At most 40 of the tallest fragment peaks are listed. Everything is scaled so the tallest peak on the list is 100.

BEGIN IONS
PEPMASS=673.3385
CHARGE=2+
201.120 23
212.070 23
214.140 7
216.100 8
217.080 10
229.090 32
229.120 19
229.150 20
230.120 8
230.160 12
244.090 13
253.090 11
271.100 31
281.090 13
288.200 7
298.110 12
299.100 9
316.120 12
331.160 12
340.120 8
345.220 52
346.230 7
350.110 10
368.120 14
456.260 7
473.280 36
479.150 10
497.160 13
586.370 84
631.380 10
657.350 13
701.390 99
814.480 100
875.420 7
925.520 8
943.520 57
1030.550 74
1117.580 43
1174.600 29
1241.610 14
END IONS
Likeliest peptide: NGGSSELDLQGIR
Assignment confidence: 0.99
Mods: none
Calculated mass: 1344.6634 Da
Cleavages seen: 10 of 12
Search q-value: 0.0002
From protein: Canopy FGF signaling regulator 2 (Cnpy2, F7F9V5)
Species: Rattus norvegicus
Order not shown by the fragments: N1-G2, I12-R13
Fragment assignments: y2 +IR at 288.200; y3 +G at 345.220; y4 +Q at 473.280; y5 +L at 586.370; y6 +D at 701.390; y7 +L at 814.480; y8 +E at 943.520; y9 +S at 1030.550; y10 +S at 1117.580; y11 +G at 1174.600; b3 +NGG at 229.090; b4 +S at 316.120; y4-NH3 at 456.260; y8-H2O at 925.520; b3-NH3 at 212.070; b4-H2O at 298.110; b4-NH3 at 299.100; internal SE at 217.080

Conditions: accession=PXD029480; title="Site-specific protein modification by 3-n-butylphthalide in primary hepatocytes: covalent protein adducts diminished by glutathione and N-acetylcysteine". Biological source: Rattus norvegicus. enzyme=trypsin. These spectra were measured on Q Exactive HF-X.